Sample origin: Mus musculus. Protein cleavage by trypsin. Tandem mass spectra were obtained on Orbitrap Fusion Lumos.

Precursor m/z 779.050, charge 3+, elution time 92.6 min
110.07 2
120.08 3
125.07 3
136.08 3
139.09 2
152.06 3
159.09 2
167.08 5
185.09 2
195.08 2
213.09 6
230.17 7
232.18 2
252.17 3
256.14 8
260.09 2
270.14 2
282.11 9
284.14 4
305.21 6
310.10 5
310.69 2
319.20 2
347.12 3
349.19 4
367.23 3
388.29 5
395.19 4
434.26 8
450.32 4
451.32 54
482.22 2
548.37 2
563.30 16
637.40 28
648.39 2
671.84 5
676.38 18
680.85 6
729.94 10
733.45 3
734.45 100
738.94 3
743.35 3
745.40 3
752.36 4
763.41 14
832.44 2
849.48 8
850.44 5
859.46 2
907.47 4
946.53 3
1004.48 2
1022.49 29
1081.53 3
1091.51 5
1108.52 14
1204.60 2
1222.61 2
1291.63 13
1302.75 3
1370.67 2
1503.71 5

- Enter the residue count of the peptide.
  Residues: 15.

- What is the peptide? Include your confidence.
  (tmtpro)-EELSSGDSLS(ph)PDPWK(tmtpro) (0.95)

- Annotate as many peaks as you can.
  y1 451.32; y2 637.40; y2^2 319.20; y3 734.45; y4 849.48; y5 946.53; y10^2 743.35; b1 434.26; b2 563.30; b3 676.38; b4 763.41; b5 850.44; b6 907.47; b7 1022.49; b9 1222.61; y2-NH3^2 310.69; b4-H2O 745.40; b5-H2O 832.44; b7-H2O 1004.48; b8-H2O 1091.51; b9-H2O 1204.60; b10-H3PO4 1291.63; b12-H3PO4 1503.71; a3 648.39; internal PD-CO 185.09; internal PD 213.09; internal PW-CO 256.14; internal SGD 260.09; internal PW 284.14; internal SSGD 347.12; imm W 159.09; intact tag 305.21

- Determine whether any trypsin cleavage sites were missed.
  Count: 0.